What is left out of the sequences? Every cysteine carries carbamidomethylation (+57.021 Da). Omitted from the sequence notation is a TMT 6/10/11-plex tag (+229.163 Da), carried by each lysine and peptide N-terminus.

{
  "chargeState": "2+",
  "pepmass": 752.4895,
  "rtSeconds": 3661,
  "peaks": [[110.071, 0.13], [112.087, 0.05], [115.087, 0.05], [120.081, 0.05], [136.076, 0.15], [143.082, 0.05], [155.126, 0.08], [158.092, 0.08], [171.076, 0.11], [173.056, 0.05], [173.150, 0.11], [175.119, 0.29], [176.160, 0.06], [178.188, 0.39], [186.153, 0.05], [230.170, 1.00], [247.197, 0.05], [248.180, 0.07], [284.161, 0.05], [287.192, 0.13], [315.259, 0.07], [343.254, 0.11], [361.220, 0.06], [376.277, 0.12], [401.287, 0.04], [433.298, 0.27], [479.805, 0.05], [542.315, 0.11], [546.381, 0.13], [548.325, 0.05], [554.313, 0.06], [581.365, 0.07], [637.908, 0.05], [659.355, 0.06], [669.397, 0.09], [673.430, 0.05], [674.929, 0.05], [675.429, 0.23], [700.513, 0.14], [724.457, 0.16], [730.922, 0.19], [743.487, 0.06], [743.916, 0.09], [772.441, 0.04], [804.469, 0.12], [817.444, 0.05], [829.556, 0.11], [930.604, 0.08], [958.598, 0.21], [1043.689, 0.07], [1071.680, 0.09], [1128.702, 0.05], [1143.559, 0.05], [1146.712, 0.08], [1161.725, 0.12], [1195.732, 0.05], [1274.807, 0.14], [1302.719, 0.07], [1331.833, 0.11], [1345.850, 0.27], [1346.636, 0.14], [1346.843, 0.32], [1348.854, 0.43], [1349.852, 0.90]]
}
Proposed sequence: LKEEIGK
Chance of being right: 70%
Runners-up: LKEELGK (confidence 30%)
The sequence fits with Ile and with Leu.
What each peak is under the best match: 230.170 intact tag, 315.259 a1, 343.254 b1, 376.277 y1, 433.298 y2, 479.805 b4 2+, 546.381 y3, 581.365 y6 2+, 675.429 y4, 700.513 b2, 743.487 p-H2O 2+, 804.469 y5, 829.556 b3, 930.604 a4, 958.598 b4, 1043.689 a5, 1071.680 b5, 1128.702 b6, 1161.725 y6

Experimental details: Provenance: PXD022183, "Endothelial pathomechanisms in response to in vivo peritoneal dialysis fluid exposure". The sample originates from Homo sapiens. Digestion was done with trypsin. Which instrument and fragmentation? Q Exactive and HCD.